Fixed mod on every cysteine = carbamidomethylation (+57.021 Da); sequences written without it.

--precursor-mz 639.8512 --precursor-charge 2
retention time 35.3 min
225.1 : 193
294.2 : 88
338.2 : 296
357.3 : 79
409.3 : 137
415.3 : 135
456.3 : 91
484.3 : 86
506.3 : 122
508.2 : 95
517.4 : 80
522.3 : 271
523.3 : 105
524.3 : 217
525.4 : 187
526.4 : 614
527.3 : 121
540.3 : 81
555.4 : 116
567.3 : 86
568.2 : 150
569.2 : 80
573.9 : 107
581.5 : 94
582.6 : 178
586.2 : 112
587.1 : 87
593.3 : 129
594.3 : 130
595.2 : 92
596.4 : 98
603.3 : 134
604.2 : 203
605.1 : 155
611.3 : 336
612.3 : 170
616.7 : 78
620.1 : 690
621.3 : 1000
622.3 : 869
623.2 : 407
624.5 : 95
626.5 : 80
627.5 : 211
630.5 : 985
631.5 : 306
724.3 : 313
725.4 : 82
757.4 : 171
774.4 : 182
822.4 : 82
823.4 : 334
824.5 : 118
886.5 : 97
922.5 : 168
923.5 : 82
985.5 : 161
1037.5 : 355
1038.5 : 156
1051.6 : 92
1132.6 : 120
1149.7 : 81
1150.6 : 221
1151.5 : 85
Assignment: KLDVVSN(+0.98)EVFK
Assignment confidence: confident, 98%
Elemental formula: C58H95N13O19
Calculated monoisotopic mass: 1277.6867 Da
Error: +0.9 ppm
From protein: fructose-bisphosphatase (CHLRE_12g510650v5, A8IKQ0)
Residues whose order the peaks leave open: S6-N7
Peak labels: p-H2O 2+ at 630.5, y9 at 1037.5, y7 at 823.4, y6 at 724.3, y4 at 522.3, y10 at 1150.6, b2-NH3 at 225.1, b7 at 757.4, y8 at 922.5, b9 at 985.5, y9 isotope at 1038.5, b10 at 1132.6, y7 isotope at 824.5, b5 at 555.4, y4 isotope at 523.3, b8 at 886.5, b4 at 456.3, y2 at 294.2, y10 isotope at 1151.5, y8 isotope at 923.5, y6 isotope at 725.4, b3 at 357.3

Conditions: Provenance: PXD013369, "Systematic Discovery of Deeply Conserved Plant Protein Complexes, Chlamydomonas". The sample was prepared from Chlamydomonas reinhardtii. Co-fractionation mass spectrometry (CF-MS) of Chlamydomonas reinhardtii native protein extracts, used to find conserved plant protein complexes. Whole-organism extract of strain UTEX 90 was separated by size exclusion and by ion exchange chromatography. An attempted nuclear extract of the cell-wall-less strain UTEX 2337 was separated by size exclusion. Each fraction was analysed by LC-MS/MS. Sample details: run type: fraction series; material: whole cells; fraction: 50. The proteins had been digested by trypsin. Fragmentation by CID. MS2 resolution: low (0.5 m/z tolerance).